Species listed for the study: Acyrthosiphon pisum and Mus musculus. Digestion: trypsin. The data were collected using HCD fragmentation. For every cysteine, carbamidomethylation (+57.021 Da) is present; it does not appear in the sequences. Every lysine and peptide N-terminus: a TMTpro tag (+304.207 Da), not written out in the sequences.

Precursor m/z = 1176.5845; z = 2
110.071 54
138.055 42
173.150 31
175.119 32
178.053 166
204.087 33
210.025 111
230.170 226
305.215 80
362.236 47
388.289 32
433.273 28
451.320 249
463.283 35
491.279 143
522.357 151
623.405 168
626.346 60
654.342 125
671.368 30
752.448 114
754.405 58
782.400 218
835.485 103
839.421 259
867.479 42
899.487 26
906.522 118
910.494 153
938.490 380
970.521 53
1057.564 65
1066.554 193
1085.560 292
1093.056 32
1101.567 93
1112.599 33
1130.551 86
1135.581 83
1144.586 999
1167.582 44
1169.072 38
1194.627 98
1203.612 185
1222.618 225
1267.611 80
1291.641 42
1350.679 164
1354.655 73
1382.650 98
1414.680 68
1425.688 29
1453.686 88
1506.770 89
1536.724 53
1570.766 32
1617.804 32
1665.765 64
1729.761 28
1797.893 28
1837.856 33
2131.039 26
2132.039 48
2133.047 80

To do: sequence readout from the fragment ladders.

The precursor's neutral mass is 2351.154 Da, given m/z 1176.5845 and charge 2+.

y-ion ladder, read starting at the C-terminus, from H2O plus a proton (19.018):
y1 451.320: +432.302 = K(+304.21)
y2 522.357: +71.037 = A
y3 623.405: +101.048 = T
y4 752.448: +129.043 = E
y5 899.487: +147.039 = M(+15.99)
y6 970.521: +71.034 = A
y7 1130.551: +160.030 = C(+57.02)
y8 1267.611: +137.060 = H
y9 1414.680: +147.069 = F
y? 1570.766: +156.086 = perhaps R, or G + V (order unknown)
From the final y ion to the whole peptide (MH+): 781.40 = an unassigned stretch

b series (read from the N-terminus; start 1.007, a proton):
b1 362.236: +361.229 = G with the terminal +304.21
b2 491.279: +129.043 = E
b3 654.342: +163.063 = Y
b4 782.400: +128.058 = Q
b5 839.421: +57.021 = G
b6 938.490: +99.069 = V
b7 1085.560: +147.070 = F
b8 1222.618: +137.058 = H
b9 1382.650: +160.032 = C(+57.02)
b10 1453.686: +71.036 = A
b12 1729.761: +276.075 = perhaps E + M(+15.99) (order unknown)
Beyond the last b ion, up to the whole peptide (MH+, less water): 604.39 = an unassigned stretch

The matched sequence, GEYQGVFHCAM(ox)ETAK, has a theoretical mass of 2351.154 Da.

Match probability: 99%
Annotated peaks: {"110.071": "imm H", "305.215": "cleaved tag", "362.236": "b1+", "451.320": "y1+", "463.283": "a2+", "491.279": "b2+", "522.357": "y2+", "623.405": "y3+", "626.346": "a3+", "654.342": "b3+", "752.448": "y4+", "754.405": "a4+", "782.400": "b4+", "835.485": "y5-CH4SO+", "839.421": "b5+", "899.487": "y5+", "906.522": "y6-CH4SO+", "910.494": "a6+", "938.490": "b6+", "970.521": "y6+", "1057.564": "a7+", "1066.554": "y7-CH4SO+", "1085.560": "b7+", "1130.551": "y7+", "1144.586": "precursor-CH4SO++", "1167.582": "precursor-H2O++", "1194.627": "a8+", "1203.612": "y8-CH4SO+", "1222.618": "b8+", "1267.611": "y8+", "1350.679": "y9-CH4SO+", "1354.655": "a9+", "1382.650": "b9+", "1414.680": "y9+", "1425.688": "a10+", "1453.686": "b10+", "1506.770": "y11-CH4SO+", "1536.724": "b11-CH4SO+", "1570.766": "y11+", "1665.765": "b12-CH4SO+", "1729.761": "b12+", "1797.893": "y13-CH4SO+", "1837.856": "b14-CH4SO+"}